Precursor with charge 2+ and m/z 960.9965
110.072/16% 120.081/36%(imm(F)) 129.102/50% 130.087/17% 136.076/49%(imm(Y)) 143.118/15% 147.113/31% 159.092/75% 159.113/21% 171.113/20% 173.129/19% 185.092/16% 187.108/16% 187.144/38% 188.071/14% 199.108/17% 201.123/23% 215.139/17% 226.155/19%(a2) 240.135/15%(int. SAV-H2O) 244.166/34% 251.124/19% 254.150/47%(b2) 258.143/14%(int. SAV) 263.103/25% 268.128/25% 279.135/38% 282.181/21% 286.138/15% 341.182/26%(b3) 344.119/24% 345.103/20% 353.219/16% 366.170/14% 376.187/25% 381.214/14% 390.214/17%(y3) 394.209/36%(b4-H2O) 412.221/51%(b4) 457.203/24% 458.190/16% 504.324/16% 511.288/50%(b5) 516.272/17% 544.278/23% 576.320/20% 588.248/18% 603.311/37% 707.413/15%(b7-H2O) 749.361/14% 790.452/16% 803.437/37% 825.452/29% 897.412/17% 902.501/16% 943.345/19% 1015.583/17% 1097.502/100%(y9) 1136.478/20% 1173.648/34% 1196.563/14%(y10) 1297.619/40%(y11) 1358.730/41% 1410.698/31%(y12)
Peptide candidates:
* [Delta:H(2)C(2)]-VQSAVITVPAYFNDSQR, fairly confident, 90%
Monoisotopic mass: 1919.9741 Da
Error: +2.2 ppm
Backbone bonds with an ion: 8 of 16
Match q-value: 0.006
Neutral mass: 1919.978 Da
Residues the ladder does not order: V1-Q2, P9-D14, S15-R17

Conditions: The sample analysed here came from Mus musculus. Cleaved with trypsin. For these measurements the instrument was Q Exactive. Multiply charged fragments may be listed at their singly charged m/z, since the data were charge-deconvoluted.